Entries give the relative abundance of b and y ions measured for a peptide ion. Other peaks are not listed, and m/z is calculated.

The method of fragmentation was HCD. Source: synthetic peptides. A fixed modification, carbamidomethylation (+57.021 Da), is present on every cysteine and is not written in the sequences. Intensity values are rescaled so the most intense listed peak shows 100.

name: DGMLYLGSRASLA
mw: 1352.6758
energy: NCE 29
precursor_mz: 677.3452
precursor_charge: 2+
peaks:
  1151.5514: 13  # b11
  1064.5193: 5  # b10
  1050.5942: 23  # y10
  993.4822: 5  # b9
  937.5101: 88  # y9
  774.4468: 87  # y8
  693.3276: 5  # b6
  661.3628: 100  # y7
  632.8214: 1  # b12++
  604.3413: 13  # y6
  591.3210: 1  # y11++
  580.2435: 18  # b5
  576.2793: 2  # b11++
  532.7633: 1  # b10++
  525.8007: 1  # y10++
  517.3093: 6  # y5
  497.2448: 3  # b9++
  469.2587: 1  # y9++
  417.1802: 33  # b4
  387.7271: 1  # y8++
  361.2082: 1  # y4
  304.0962: 93  # b3
  290.1711: 1  # y3
  203.1390: 11  # y2
  173.0557: 2  # b2

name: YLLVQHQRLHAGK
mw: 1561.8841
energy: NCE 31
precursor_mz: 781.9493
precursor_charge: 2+
peaks:
  1288.7273: 33  # b10
  1286.7440: 23  # y11
  1173.6599: 35  # y10
  1151.6683: 18  # b9
  1074.5916: 80  # y9
  1038.5844: 17  # b8
  946.5330: 80  # y8
  882.4832: 12  # b7
  809.4741: 45  # y7
  754.4246: 17  # b6
  708.8966: 34  # b12++
  700.4177: 33  # y12++
  681.4155: 29  # y6
  680.3859: 45  # b11++
  644.8673: 52  # b10++
  643.8757: 65  # y11++
  587.3336: 42  # y10++
  576.3378: 15  # b9++
  525.3143: 11  # y5
  519.7958: 10  # b8++
  412.2303: 30  # y4
  390.2387: 86  # b3
  277.1547: 100  # b2
  275.1714: 60  # y3
  204.1343: 11  # y2

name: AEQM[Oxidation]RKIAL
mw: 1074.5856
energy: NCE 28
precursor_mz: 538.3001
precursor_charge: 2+
peaks:
  944.4982: 1  # b8
  875.5131: 12  # y7
  873.4611: 12  # b7
  760.3770: 23  # b6
  747.4545: 7  # y6
  632.2820: 4  # b5
  600.4191: 6  # y5
  502.7815: 12  # y8++
  476.1810: 2  # b4
  472.7527: 66  # b8++
  444.3181: 2  # y4
  438.2602: 33  # y7++
  437.2342: 100  # b7++
  380.6922: 20  # b6++
  329.1456: 5  # b3
  316.2231: 5  # y3
  203.1390: 18  # y2
  201.0870: 22  # b2
  132.1019: 5  # y1

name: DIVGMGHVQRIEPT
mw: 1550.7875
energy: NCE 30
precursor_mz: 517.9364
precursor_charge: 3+
peaks:
  1224.6154: 1  # y11
  1167.5939: 1  # y10
  1036.5535: 4  # y9
  979.5320: 3  # y8
  842.4730: 14  # y7
  743.4046: 13  # y6
  668.3455: 3  # b12++
  662.3455: 100  # y12++
  615.3461: 5  # y5
  612.8113: 58  # y11++
  584.3006: 8  # y10++
  547.2822: 1  # b10++
  518.7803: 13  # y9++
  490.2696: 15  # y8++
  385.2082: 1  # b4
  346.1609: 3  # y3
  328.1867: 3  # b3
  229.1183: 45  # b2
  217.1183: 61  # y2
  120.0655: 5  # y1

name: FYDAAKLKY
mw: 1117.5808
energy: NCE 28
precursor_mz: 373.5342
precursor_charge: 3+
peaks:
  808.4564: 55  # y7
  693.4294: 49  # y6
  622.3923: 29  # y5
  551.3552: 20  # y4
  497.2031: 2  # b4
  486.2635: 100  # y8++
  426.1660: 8  # b3
  423.2602: 17  # y3
  404.7318: 53  # y7++
  347.2183: 29  # y6++
  311.6998: 7  # y5++
  311.1390: 4  # b2
  310.1761: 19  # y2
  276.1812: 3  # y4++
  182.0812: 43  # y1

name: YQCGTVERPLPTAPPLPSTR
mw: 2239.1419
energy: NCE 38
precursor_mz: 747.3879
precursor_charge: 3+
peaks:
  1246.7155: 29  # y12
  1204.5779: 5  # b10
  1039.0466: 5  # y19++
  1036.5786: 25  # y10
  994.4411: 5  # b8
  975.0173: 100  # y18++
  939.5258: 8  # y9
  895.0020: 41  # y17++
  866.4912: 8  # y16++
  838.4781: 11  # y8
  815.9674: 11  # y15++
  767.4410: 73  # y7
  766.4332: 8  # y14++
  701.9119: 16  # y13++
  670.3882: 61  # y6
  573.3355: 8  # y5
  460.2514: 55  # y4
  452.1598: 8  # b3
  384.2242: 50  # y7++
  363.1987: 3  # y3
  335.6978: 8  # y6++
  292.1292: 69  # b2
  276.1666: 6  # y2
  230.6293: 2  # y4++
  182.1030: 7  # y3++
  175.1190: 95  # y1

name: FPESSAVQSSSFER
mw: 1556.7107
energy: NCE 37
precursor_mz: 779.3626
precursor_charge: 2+
peaks:
  1313.5968: 70  # y12
  1184.5542: 100  # y11
  1097.5222: 63  # y10
  1010.4902: 57  # y9
  939.4531: 63  # y8
  840.3846: 94  # y7
  712.3260: 59  # y6
  705.8284: 15  # y13++
  625.2940: 16  # y5
  374.1711: 12  # b3
  304.1616: 16  # y2
  245.1284: 32  # b2
  175.1190: 54  # y1

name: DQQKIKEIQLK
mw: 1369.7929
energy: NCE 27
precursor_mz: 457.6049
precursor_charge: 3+
peaks:
  1111.6106: 1  # b9
  983.5520: 2  # b8
  871.5612: 9  # y7
  870.4680: 2  # b7
  758.4771: 24  # y6
  741.4254: 5  # b6
  630.3821: 69  # y5
  628.3903: 10  # y10++
  613.3304: 30  # b5
  612.8510: 9  # b10++
  564.3610: 100  # y9++
  501.3395: 39  # y4
  500.3317: 38  # y8++
  500.2463: 9  # b4
  492.2797: 4  # b8++
  436.2842: 21  # y7++
  435.7376: 12  # b7++
  388.2554: 13  # y3
  379.7422: 35  # y6++
  372.1514: 15  # b3
  260.1969: 20  # y2
  251.1734: 2  # y4++
  250.6268: 1  # b4++
  244.0928: 53  # b2
  147.1128: 33  # y1

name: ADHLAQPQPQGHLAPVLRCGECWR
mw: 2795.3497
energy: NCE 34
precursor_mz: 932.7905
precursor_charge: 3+
peaks:
  1237.1206: 10  # y21++
  1180.5786: 42  # y20++
  1145.0601: 14  # y19++
  1081.0308: 100  # y18++
  968.4751: 38  # y16++
  855.9194: 11  # y14++
  636.3100: 15  # b6
  521.2289: 12  # y3
  508.2514: 28  # b5
  437.2143: 34  # b4
  324.1302: 98  # b3
  175.1190: 16  # y1

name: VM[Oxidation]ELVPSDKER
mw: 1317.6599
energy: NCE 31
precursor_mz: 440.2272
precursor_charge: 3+
peaks:
  943.5208: 7  # y8
  830.4366: 13  # y7
  731.3682: 100  # y6
  634.3155: 22  # y5
  610.3030: 17  # y10++
  588.3062: 5  # b5
  547.2834: 10  # y4
  536.7853: 9  # y9++
  489.2378: 17  # b4
  472.2640: 4  # y8++
  432.2565: 13  # y3
  415.7220: 9  # y7++
  376.1537: 13  # b3
  366.1878: 71  # y6++
  304.1616: 4  # y2
  247.1111: 13  # b2
  216.6319: 2  # y3++
  175.1190: 21  # y1

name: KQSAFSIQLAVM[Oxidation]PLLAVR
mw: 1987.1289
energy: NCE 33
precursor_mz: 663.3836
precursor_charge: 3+
peaks:
  1320.6980: 1  # b12
  1226.7289: 1  # y11
  1173.6626: 3  # b11
  1098.6704: 5  # y10
  1074.5942: 12  # b10
  1003.5571: 5  # b9
  985.5863: 11  # y9
  914.5492: 16  # y8
  890.4730: 27  # b8
  815.4808: 25  # y7
  762.4145: 14  # b7
  668.4454: 100  # y6
  649.3304: 17  # b6
  587.3350: 1  # b11++
  571.3926: 5  # y5
  562.2984: 6  # b5
  537.8007: 4  # b10++
  502.2822: 8  # b9++
  458.3085: 9  # y4
  445.7402: 10  # b8++
  415.2299: 4  # b4
  408.2440: 5  # y7++
  381.7109: 4  # b7++
  345.2245: 6  # y3
  344.1928: 2  # b3
  334.7263: 6  # y6++
  274.1874: 2  # y2
  257.1608: 3  # b2
  175.1190: 7  # y1

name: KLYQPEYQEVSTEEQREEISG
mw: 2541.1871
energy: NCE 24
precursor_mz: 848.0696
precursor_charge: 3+
peaks:
  1278.6365: 6  # b10
  1264.5652: 11  # y11
  1190.5688: 75  # b19++
  1179.5681: 7  # b9
  1177.5331: 6  # y10
  1134.0267: 100  # b18++
  1069.5055: 18  # b17++
  1004.9842: 10  # b16++
  947.4429: 10  # y8
  862.9043: 6  # b14++
  818.4003: 6  # y7
  810.8710: 7  # y14++
  798.3831: 7  # b13++
  690.3417: 7  # y6
  683.3379: 10  # b11++
  639.8219: 20  # b10++
  590.2877: 20  # b9++
  533.3082: 9  # b4
  405.1980: 5  # y4
  276.1554: 10  # y3
  163.0713: 44  # y2

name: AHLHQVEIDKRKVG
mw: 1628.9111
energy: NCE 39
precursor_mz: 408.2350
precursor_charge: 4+
peaks:
  944.5524: 19  # y8
  815.5098: 17  # y7
  702.4257: 51  # y6
  587.3987: 89  # y5
  587.3049: 14  # b5
  586.3433: 8  # y10++
  472.7798: 7  # y8++
  459.3038: 26  # y4
  459.2463: 23  # b4
  436.9176: 10  # y11+++
  351.7165: 10  # y6++
  343.6903: 9  # b6++
  322.1874: 66  # b3
  303.2027: 10  # y3
  294.2030: 100  # y5++
  294.1561: 29  # b5++
  230.1268: 9  # b4++
  209.1033: 98  # b2
  175.1077: 6  # y2

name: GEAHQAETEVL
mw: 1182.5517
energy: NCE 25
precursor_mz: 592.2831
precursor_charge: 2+
peaks:
  1052.4644: 22  # b10
  953.3959: 100  # b9
  824.3533: 9  # b8
  723.3057: 16  # b7
  594.2631: 4  # b6
  526.7358: 20  # b10++
  523.2260: 3  # b5
  477.2016: 40  # b9++
  461.2606: 1  # y4
  412.6803: 5  # b8++
  395.1674: 2  # b4
  360.2129: 1  # y3
  231.1703: 24  # y2
  187.0713: 2  # b2
  132.1019: 14  # y1